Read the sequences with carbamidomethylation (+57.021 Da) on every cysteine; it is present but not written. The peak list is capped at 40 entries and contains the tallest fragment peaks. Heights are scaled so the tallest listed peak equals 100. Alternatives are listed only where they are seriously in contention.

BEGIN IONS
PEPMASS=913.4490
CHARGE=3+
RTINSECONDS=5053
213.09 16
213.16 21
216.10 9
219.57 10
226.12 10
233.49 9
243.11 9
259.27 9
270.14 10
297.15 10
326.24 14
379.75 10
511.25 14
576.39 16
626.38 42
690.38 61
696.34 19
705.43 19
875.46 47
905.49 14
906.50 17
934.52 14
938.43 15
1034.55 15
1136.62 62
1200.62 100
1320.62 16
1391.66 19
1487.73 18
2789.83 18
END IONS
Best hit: LVILHEEAEDGNAM[Oxidation]PDLGQPVM[Oxidation]TVK (confidence 0.90)
Theoretical neutral mass: 2737.3303 Da; Explained intensity: 77%; Measured neutral mass: 2737.325 Da; Order taken from the database: L1-V2, L4-H5, E7-A8, D10-N12, P15-L17, G18-Q19, P20-K25
What each peak is:
213.09: int. PD
213.16: b2
226.12: int. QP
243.11: int. GNA
326.24: b3
511.25: int. PDLGQ
576.39: b5
626.38: y6-CH4SO
690.38: y6
696.34: b13^2
705.43: b6
875.46: y8
905.49: b8
1034.55: b9
1136.62: y11-CH4SO
1200.62: y11
1320.62: b12
1391.66: b13

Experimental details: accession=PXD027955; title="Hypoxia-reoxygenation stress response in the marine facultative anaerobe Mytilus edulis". Biological source: Mytilus edulis. The peptides result from digestion with trypsin. The mass spectrometer used for acquisition was Q Exactive.